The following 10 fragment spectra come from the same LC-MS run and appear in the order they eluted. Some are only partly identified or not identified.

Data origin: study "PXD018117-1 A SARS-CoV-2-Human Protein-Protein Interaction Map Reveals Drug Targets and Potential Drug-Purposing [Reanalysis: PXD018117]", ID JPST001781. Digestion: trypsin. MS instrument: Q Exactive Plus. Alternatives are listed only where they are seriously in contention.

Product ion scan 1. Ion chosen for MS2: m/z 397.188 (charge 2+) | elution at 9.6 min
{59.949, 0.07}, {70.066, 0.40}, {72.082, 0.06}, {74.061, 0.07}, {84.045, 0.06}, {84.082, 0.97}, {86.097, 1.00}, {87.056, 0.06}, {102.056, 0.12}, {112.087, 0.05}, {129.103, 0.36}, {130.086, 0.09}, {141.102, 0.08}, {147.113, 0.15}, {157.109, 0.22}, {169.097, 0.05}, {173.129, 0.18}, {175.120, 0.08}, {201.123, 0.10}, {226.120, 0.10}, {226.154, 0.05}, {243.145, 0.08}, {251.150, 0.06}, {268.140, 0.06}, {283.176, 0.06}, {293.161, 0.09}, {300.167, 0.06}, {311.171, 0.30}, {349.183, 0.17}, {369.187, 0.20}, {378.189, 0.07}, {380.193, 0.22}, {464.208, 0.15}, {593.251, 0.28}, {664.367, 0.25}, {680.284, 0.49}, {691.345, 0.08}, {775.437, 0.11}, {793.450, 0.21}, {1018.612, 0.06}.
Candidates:
* LSEDSSR, 90%
Modified residues: none; Share of listed intensity explained: 40%; Bonds covered: 5 of 6
Ions assigned:
{59.949, 0.07} [unknown], {70.066, 0.40} [unknown], {72.082, 0.06} [unknown], {74.061, 0.07} [unknown], {84.045, 0.06} [immonium E-H2O], {84.082, 0.97} [unknown], {86.097, 1.00} [immonium L/I], {87.056, 0.06} [unknown], {102.056, 0.12} [immonium E], {112.087, 0.05} [immonium R-NH3], {129.103, 0.36} [unknown], {130.086, 0.09} [unknown], {141.102, 0.08} [unknown], {147.113, 0.15} [unknown], {157.109, 0.22} [y1-H2O], {169.097, 0.05} [unknown], {173.129, 0.18} [a2], {175.120, 0.08} [y1], {201.123, 0.10} [b2], {226.120, 0.10} [unknown], {226.154, 0.05} [unknown], {243.145, 0.08} [unknown], {251.150, 0.06} [unknown], {268.140, 0.06} [unknown], {283.176, 0.06} [unknown], {293.161, 0.09} [unknown], {300.167, 0.06} [unknown], {311.171, 0.30} [unknown], {349.183, 0.17} [y3], {369.187, 0.20} [unknown], {378.189, 0.07} [unknown], {380.193, 0.22} [unknown], {464.208, 0.15} [y4], {593.251, 0.28} [y5], {664.367, 0.25} [unknown], {680.284, 0.49} [y6], {691.345, 0.08} [unknown], {775.437, 0.11} [unknown], {793.450, 0.21} [unknown], {1018.612, 0.06} [unknown].

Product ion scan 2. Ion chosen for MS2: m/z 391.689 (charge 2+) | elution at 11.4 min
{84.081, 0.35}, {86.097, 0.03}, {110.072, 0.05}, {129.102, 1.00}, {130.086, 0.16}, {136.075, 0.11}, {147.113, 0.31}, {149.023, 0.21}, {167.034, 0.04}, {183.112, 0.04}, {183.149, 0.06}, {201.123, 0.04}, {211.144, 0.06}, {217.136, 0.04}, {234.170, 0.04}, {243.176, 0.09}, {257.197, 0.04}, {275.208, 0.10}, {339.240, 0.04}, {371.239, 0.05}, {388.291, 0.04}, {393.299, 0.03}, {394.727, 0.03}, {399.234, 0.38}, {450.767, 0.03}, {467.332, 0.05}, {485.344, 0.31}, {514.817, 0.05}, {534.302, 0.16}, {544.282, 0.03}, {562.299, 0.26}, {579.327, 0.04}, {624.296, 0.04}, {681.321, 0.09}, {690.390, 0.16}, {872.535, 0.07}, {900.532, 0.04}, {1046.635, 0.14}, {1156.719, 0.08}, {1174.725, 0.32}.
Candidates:
* TGSNEFK, 75%
Ions assigned:
{84.081, 0.35} [immonium K-NH3], {86.097, 0.03} [unknown], {110.072, 0.05} [unknown], {129.102, 1.00} [y1-H2O], {130.086, 0.16} [y1-NH3], {136.075, 0.11} [unknown], {147.113, 0.31} [y1], {149.023, 0.21} [unknown], {167.034, 0.04} [unknown], {183.112, 0.04} [unknown], {183.149, 0.06} [unknown], {201.123, 0.04} [unknown], {211.144, 0.06} [unknown], {217.136, 0.04} [unknown], {234.170, 0.04} [unknown], {243.176, 0.09} [unknown], {257.197, 0.04} [unknown], {275.208, 0.10} [unknown], {339.240, 0.04} [unknown], {371.239, 0.05} [unknown], {388.291, 0.04} [unknown], {393.299, 0.03} [unknown], {394.727, 0.03} [unknown], {399.234, 0.38} [unknown], {450.767, 0.03} [unknown], {467.332, 0.05} [unknown], {485.344, 0.31} [unknown], {514.817, 0.05} [unknown], {534.302, 0.16} [unknown], {544.282, 0.03} [unknown], {562.299, 0.26} [unknown], {579.327, 0.04} [unknown], {624.296, 0.04} [y5], {681.321, 0.09} [y6], {690.390, 0.16} [unknown], {872.535, 0.07} [unknown], {900.532, 0.04} [unknown], {1046.635, 0.14} [unknown], {1156.719, 0.08} [unknown], {1174.725, 0.32} [unknown].

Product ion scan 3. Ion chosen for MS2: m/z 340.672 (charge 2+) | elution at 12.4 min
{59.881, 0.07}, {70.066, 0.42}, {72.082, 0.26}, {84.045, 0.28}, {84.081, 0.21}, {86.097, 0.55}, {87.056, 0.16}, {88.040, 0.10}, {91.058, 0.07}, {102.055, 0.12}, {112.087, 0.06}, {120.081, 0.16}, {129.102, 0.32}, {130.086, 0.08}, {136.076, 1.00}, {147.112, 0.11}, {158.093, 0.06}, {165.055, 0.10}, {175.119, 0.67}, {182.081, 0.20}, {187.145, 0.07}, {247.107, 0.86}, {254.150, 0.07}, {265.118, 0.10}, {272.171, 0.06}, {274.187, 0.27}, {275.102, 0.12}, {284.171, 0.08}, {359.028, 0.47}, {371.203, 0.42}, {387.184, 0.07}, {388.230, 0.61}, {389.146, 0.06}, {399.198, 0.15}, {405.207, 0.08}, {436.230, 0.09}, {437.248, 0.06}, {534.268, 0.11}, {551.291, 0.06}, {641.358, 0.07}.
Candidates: unidentified

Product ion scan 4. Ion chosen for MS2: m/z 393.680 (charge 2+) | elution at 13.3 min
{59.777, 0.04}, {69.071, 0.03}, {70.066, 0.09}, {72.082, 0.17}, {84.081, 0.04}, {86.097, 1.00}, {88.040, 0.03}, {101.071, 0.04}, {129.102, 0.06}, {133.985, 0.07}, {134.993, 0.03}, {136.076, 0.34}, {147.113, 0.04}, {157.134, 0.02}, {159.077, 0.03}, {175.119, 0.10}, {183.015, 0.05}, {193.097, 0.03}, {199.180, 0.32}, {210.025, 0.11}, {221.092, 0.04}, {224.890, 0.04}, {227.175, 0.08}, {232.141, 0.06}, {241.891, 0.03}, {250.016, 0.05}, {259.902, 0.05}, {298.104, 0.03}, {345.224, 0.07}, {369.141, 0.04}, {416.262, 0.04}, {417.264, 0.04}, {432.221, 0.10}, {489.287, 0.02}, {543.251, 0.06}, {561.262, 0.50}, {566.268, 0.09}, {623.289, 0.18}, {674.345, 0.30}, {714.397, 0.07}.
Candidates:
* YGGGGYGR, 60%
Ions assigned:
{59.777, 0.04} [unknown], {69.071, 0.03} [unknown], {70.066, 0.09} [unknown], {72.082, 0.17} [unknown], {84.081, 0.04} [unknown], {86.097, 1.00} [unknown], {88.040, 0.03} [unknown], {101.071, 0.04} [unknown], {129.102, 0.06} [unknown], {133.985, 0.07} [unknown], {134.993, 0.03} [unknown], {136.076, 0.34} [immonium Y], {147.113, 0.04} [unknown], {157.134, 0.02} [unknown], {159.077, 0.03} [unknown], {175.119, 0.10} [y1], {183.015, 0.05} [unknown], {193.097, 0.03} [a2], {199.180, 0.32} [unknown], {210.025, 0.11} [unknown], {221.092, 0.04} [b2], {224.890, 0.04} [unknown], {227.175, 0.08} [unknown], {232.141, 0.06} [y2], {241.891, 0.03} [unknown], {250.016, 0.05} [unknown], {259.902, 0.05} [unknown], {298.104, 0.03} [unknown], {345.224, 0.07} [unknown], {369.141, 0.04} [unknown], {416.262, 0.04} [unknown], {417.264, 0.04} [unknown], {432.221, 0.10} [unknown], {489.287, 0.02} [unknown], {543.251, 0.06} [unknown], {561.262, 0.50} [unknown], {566.268, 0.09} [y6], {623.289, 0.18} [y7], {674.345, 0.30} [unknown], {714.397, 0.07} [unknown].

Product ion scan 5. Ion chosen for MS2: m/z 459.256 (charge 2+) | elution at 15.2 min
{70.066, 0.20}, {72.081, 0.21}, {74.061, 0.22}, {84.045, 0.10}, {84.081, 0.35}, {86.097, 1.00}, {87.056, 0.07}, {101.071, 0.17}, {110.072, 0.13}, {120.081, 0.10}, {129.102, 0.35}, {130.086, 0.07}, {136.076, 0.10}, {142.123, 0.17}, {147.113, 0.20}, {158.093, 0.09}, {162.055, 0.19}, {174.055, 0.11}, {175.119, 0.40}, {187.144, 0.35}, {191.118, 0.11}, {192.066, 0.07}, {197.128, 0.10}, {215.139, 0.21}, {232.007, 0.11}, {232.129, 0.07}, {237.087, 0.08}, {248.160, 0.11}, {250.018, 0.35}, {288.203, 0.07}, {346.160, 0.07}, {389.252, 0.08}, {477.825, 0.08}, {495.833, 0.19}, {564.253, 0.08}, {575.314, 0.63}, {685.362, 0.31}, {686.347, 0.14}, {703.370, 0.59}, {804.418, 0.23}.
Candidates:
* LTQGETLR, 95%
Modified residues: none; Share of listed intensity explained: 57%; Bonds covered: 6 of 7
Ions assigned:
{70.066, 0.20} [unknown], {72.081, 0.21} [unknown], {74.061, 0.22} [immonium T], {84.045, 0.10} [immonium E-H2O], {84.081, 0.35} [unknown], {86.097, 1.00} [immonium L/I], {87.056, 0.07} [unknown], {101.071, 0.17} [immonium Q], {110.072, 0.13} [unknown], {120.081, 0.10} [unknown], {129.102, 0.35} [unknown], {130.086, 0.07} [unknown], {136.076, 0.10} [unknown], {142.123, 0.17} [unknown], {147.113, 0.20} [unknown], {158.093, 0.09} [y1-NH3], {162.055, 0.19} [unknown], {174.055, 0.11} [unknown], {175.119, 0.40} [y1], {187.144, 0.35} [a2], {191.118, 0.11} [unknown], {192.066, 0.07} [unknown], {197.128, 0.10} [b2-H2O], {215.139, 0.21} [b2], {232.007, 0.11} [unknown], {232.129, 0.07} [unknown], {237.087, 0.08} [unknown], {248.160, 0.11} [unknown], {250.018, 0.35} [unknown], {288.203, 0.07} [y2], {346.160, 0.07} [unknown], {389.252, 0.08} [y3], {477.825, 0.08} [unknown], {495.833, 0.19} [unknown], {564.253, 0.08} [unknown], {575.314, 0.63} [y5], {685.362, 0.31} [y6-H2O], {686.347, 0.14} [y6-NH3], {703.370, 0.59} [y6], {804.418, 0.23} [y7].

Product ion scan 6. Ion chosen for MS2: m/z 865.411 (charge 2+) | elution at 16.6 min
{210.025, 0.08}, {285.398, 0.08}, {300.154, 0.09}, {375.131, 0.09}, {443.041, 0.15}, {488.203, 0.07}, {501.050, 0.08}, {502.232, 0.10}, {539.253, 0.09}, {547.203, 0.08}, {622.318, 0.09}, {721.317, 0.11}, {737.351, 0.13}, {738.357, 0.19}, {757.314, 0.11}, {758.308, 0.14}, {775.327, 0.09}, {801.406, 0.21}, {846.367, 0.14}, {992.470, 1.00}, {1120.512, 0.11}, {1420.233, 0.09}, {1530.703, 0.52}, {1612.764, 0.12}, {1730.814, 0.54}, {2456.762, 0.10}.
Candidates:
* AQGPQQQPGSEGPSYAK, 90%
Modified residues: none; Share of listed intensity explained: 47%; Bonds covered: 5 of 16
Ions assigned:
{210.025, 0.08} [unknown], {285.398, 0.08} [unknown], {300.154, 0.09} [unknown], {375.131, 0.09} [unknown], {443.041, 0.15} [unknown], {488.203, 0.07} [unknown], {501.050, 0.08} [unknown], {502.232, 0.10} [unknown], {539.253, 0.09} [unknown], {547.203, 0.08} [unknown], {622.318, 0.09} [y6], {721.317, 0.11} [b7-NH3], {737.351, 0.13} [y14^2], {738.357, 0.19} [b7], {757.314, 0.11} [unknown], {758.308, 0.14} [unknown], {775.327, 0.09} [unknown], {801.406, 0.21} [unknown], {846.367, 0.14} [unknown], {992.470, 1.00} [y10], {1120.512, 0.11} [y11], {1420.233, 0.09} [unknown], {1530.703, 0.52} [y15], {1612.764, 0.12} [unknown], {1730.814, 0.54} [unknown], {2456.762, 0.10} [unknown].

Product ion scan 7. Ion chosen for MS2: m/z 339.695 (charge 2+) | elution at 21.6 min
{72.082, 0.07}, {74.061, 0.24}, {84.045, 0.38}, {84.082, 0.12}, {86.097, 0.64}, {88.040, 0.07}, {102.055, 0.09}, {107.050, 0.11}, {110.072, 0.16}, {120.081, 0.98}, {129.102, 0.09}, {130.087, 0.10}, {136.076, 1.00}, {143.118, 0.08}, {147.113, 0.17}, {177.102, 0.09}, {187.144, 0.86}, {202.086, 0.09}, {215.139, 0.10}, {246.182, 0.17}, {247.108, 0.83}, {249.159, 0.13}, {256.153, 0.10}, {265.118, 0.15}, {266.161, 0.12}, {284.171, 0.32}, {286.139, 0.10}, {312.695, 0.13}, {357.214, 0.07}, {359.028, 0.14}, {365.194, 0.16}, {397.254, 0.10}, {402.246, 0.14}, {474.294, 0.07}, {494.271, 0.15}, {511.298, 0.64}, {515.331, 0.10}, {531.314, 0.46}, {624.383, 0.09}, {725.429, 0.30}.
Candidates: unknown

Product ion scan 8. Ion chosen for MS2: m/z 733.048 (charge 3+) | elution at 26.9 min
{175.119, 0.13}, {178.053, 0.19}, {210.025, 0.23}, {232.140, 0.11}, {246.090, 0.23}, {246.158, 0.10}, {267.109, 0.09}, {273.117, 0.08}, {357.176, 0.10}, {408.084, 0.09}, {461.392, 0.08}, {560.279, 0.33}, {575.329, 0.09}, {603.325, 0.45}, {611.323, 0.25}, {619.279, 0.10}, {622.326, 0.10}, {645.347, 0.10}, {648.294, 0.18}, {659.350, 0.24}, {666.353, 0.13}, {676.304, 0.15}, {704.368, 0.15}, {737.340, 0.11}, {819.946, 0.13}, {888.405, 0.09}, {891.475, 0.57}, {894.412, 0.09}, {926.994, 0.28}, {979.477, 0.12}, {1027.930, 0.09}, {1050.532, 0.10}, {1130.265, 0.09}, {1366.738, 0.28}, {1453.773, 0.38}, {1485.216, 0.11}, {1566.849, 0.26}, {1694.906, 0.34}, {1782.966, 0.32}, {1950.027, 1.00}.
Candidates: unidentified

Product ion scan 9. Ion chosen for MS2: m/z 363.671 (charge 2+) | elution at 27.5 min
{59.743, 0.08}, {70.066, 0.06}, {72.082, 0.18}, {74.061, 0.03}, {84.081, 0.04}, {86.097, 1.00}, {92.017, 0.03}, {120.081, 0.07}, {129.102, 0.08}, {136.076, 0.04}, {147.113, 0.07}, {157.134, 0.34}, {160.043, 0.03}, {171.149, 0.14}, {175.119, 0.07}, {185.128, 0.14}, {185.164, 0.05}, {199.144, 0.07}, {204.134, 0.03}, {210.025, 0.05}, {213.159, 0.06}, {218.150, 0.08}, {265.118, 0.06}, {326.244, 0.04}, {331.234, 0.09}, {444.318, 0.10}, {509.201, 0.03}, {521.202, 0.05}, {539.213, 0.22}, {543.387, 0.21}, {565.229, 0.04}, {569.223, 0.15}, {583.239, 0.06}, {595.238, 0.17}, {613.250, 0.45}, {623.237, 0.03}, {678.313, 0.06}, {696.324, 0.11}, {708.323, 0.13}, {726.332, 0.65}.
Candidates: no peptide assigned

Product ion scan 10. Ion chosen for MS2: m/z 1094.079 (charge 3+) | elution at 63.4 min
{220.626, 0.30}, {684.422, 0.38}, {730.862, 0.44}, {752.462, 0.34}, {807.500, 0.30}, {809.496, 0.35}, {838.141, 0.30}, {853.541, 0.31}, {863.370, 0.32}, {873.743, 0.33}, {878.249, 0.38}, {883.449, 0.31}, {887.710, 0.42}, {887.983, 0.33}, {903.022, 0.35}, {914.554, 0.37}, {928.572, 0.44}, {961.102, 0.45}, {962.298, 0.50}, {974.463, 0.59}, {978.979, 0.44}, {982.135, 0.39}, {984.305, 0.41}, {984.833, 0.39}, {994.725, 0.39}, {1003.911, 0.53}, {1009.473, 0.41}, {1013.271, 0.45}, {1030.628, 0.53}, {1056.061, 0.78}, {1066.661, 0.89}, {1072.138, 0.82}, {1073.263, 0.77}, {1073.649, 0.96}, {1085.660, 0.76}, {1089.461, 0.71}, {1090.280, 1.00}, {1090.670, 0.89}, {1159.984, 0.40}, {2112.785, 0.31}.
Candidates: unassigned